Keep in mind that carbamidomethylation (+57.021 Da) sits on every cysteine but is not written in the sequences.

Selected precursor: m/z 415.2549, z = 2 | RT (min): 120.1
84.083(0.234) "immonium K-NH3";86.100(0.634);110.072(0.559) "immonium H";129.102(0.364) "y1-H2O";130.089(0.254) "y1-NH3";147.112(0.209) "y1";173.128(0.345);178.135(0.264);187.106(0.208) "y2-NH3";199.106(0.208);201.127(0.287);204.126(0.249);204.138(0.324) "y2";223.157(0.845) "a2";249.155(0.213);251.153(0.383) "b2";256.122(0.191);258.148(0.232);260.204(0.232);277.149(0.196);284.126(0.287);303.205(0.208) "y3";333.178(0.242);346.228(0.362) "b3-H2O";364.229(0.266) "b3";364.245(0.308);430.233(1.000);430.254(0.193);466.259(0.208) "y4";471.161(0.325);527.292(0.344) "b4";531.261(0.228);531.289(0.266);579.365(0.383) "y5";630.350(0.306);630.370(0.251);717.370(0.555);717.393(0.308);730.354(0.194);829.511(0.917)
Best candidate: HIIYVGK, 0.98
Modified residues: none
Chemical formula: C40H64N10O9
Monoisotopic mass: 828.4858 Da
Precursor mass error: +11.4 ppm
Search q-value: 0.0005
Precursor neutral mass: 828.495 Da

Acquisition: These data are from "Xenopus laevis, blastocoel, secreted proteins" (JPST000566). Sample: Xenopus laevis. The peptides result from digestion with trypsin.